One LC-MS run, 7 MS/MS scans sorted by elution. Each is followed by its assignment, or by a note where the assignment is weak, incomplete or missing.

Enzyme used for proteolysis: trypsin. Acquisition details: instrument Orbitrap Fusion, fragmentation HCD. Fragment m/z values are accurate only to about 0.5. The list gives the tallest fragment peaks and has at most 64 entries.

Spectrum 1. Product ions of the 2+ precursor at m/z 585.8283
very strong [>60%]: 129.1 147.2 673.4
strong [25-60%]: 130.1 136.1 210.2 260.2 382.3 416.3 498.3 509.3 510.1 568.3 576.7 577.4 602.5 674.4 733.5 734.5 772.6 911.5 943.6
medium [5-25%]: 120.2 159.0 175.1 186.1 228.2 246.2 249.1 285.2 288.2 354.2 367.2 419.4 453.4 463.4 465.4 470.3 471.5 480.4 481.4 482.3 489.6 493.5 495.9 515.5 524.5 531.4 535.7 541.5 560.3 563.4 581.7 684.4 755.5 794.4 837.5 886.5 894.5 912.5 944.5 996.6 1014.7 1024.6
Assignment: (fo)-KAGNVAADGVIK
Reliability: likely, 80%
Could also be: K(fo)AGNVAADGVIK (long shot, 5%)
The peaks do not settle the modification site.
Assigned peaks (first sequence): [(673.4, "y7"), (129.1, "a1 or y1-H2O"), (147.2, "y1"), (260.2, "y2"), (911.5, "b10"), (576.7, "precursor-H2O^2"), (382.3, "b4-NH3"), (772.6, "y8"), (498.3, "b5"), (674.4, "y7 iso1"), (602.5, "y6"), (416.3, "y4"), (210.2, "b2-H2O"), (943.6, "y10"), (228.2, "b2"), (470.3, "a5"), (531.4, "y5"), (886.5, "y9"), (1024.6, "b11"), (912.5, "b10 iso1"), (285.2, "b3"), (1014.7, "y11"), (996.6, "y11-H2O or a11"), (894.5, "b10-NH3"), (794.4, "b9-H2O"), (755.5, "b8 or y8-NH3")]

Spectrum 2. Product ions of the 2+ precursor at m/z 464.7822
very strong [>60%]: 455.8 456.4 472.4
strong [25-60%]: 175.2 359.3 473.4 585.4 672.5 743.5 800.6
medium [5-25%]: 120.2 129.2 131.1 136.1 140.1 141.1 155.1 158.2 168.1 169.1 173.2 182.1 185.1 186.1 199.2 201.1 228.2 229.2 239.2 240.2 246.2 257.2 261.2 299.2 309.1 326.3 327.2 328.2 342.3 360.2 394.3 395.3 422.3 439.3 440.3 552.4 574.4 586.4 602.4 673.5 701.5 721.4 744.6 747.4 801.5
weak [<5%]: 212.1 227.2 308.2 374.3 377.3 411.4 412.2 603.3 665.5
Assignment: QGASILLAR
Reliability: near certain, 99%
PTMs: none; Monoisotopic mass: 927.5502 Da; Explained intensity: 65%; Backbone bonds with an ion: 8 of 8; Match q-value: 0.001
Assigned peaks: [(472.4, "y4"), (455.8, "precursor-H2O^2"), (359.3, "y3"), (672.5, "y6"), (473.4, "y4 iso1"), (743.5, "y7"), (585.4, "y5"), (175.2, "y1"), (800.6, "y8"), (246.2, "y2"), (168.1, "b2-H2O"), (673.5, "y6 iso1"), (327.2, "b4-NH3"), (801.5, "y8 iso1"), (744.6, "y7 iso1"), (240.2, "b3-NH3"), (229.2, "a3 or y2-NH3"), (586.4, "y5 iso1"), (186.1, "b2"), (360.2, "y3 iso1"), (228.2, "y2-H2O"), (552.4, "b6-H2O"), (257.2, "b3"), (439.3, "b5-H2O"), (239.2, "b3-H2O"), (342.3, "y3-NH3"), (326.3, "b4-H2O"), (665.5, "b7-H2O")]

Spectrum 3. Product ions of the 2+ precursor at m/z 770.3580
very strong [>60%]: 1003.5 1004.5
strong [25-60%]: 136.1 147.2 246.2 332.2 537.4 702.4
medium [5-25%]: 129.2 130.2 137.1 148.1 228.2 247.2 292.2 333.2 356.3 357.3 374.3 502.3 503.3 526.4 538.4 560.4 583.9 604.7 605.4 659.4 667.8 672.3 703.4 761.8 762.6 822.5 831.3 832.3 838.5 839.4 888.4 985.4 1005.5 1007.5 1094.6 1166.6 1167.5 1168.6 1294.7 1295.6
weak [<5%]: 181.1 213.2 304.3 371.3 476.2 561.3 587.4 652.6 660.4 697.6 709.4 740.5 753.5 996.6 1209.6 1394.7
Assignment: (fo)-FRPGTDEGDYQVK
Reliability: likely, 75%
Assigned peaks: [(1003.5, "b9"), (1004.5, "b9 iso1"), (136.1, "immonium Y"), (147.2, "y1"), (332.2, "b2"), (246.2, "y2"), (702.4, "b6"), (537.4, "y4"), (129.2, "y1-H2O"), (1166.6, "b10"), (761.8, "precursor-H2O^2"), (703.4, "b6 iso1"), (1167.5, "b10 iso1"), (538.4, "y4 iso1"), (357.3, "y3-NH3"), (356.3, "y3-H2O"), (831.3, "b7"), (838.5, "y7"), (1294.7, "b11"), (228.2, "y2-H2O"), (583.9, "b10^2"), (1094.6, "y10-NH3"), (985.4, "b9-H2O"), (374.3, "y3"), (888.4, "b8"), (502.3, "b9^2"), (587.4, "b5"), (709.4, "y6"), (304.3, "a2")]

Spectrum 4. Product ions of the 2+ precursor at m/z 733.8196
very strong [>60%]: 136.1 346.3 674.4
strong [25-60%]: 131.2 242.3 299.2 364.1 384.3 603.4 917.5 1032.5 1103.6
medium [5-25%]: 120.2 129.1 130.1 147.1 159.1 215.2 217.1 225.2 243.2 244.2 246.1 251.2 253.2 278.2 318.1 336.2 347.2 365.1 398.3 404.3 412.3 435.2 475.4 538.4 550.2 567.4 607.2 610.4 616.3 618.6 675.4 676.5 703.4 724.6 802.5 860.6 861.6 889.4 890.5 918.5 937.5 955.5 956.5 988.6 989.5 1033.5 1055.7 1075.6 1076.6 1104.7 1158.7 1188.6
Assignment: (fo)-DGYADGWAQAGTAR
Reliability: likely, 80%
Assigned peaks: [(136.1, "immonium Y"), (674.4, "y7"), (346.3, "b3-H2O"), (364.1, "b3"), (1032.5, "y10"), (917.5, "y9"), (603.4, "y6"), (1103.6, "y11"), (435.2, "b4"), (475.4, "y5"), (336.2, "a3"), (1033.5, "y10 iso1"), (860.6, "y8"), (675.4, "y7 iso1"), (918.5, "y9 iso1"), (607.2, "b6"), (159.1, "immonium W"), (404.3, "y4"), (550.2, "b5"), (365.1, "b3 iso1"), (246.1, "y2"), (1104.7, "y11 iso1")]

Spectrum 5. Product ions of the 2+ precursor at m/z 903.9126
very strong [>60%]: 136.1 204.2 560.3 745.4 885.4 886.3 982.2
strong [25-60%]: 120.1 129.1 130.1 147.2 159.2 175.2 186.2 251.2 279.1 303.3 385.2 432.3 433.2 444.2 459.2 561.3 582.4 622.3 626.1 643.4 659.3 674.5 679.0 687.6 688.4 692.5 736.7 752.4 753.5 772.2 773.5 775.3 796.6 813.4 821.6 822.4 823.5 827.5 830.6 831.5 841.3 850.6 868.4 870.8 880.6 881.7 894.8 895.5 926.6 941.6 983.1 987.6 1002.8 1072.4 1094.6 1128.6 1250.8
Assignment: FGIDMN(deam)TDHTLEEVGK
Reliability: near certain, 98%
PTMs: deamidation on N6; Monoisotopic mass: 1805.8142 Da; Explained intensity: 20%; Backbone bonds with an ion: 9 of 15; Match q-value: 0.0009
Assigned peaks: [(745.4, "y13^2"), (204.2, "y2"), (129.1, "y1-H2O"), (894.8, "precursor-H2O^2"), (1128.6, "y10"), (303.3, "y3"), (433.2, "b4"), (186.2, "y2-H2O"), (830.6, "y15^2"), (147.2, "y1"), (674.5, "y6"), (432.3, "y4")]

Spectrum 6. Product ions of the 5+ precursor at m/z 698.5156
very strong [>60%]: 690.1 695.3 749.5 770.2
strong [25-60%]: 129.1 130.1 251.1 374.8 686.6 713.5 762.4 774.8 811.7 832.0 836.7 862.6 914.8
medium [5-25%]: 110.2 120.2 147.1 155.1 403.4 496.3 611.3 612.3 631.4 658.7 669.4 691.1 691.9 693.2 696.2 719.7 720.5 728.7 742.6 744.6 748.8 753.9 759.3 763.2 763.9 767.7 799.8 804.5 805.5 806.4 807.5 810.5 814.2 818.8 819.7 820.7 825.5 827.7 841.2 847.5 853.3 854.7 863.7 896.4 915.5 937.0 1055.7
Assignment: unassigned

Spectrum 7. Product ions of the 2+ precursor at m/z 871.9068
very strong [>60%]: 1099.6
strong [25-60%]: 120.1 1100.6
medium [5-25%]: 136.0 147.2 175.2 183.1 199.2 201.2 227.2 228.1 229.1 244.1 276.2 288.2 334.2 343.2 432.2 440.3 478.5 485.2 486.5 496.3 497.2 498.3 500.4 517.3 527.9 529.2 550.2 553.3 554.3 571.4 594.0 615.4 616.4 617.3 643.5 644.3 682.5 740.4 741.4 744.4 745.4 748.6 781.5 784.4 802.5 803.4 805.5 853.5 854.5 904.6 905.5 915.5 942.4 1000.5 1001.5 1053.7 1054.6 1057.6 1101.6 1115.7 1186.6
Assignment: (fo)-TGFYMSLIGTPDEQR
Reliability: very likely, 85%
PTMs: formylation on the N-terminus; Monoisotopic mass: 1741.7981 Da; Explained intensity: 36%; Backbone bonds with an ion: 9 of 14; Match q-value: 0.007
Assigned peaks: [(1099.6, "b10"), (1100.6, "b10 iso1"), (120.1, "immonium F"), (334.2, "b3"), (497.2, "b4"), (802.5, "y7"), (644.3, "y5"), (136.0, "immonium Y"), (803.4, "y7 iso1"), (432.2, "y3"), (175.2, "y1"), (915.5, "y8"), (745.4, "y6"), (784.4, "y7-H2O"), (1115.7, "y10")]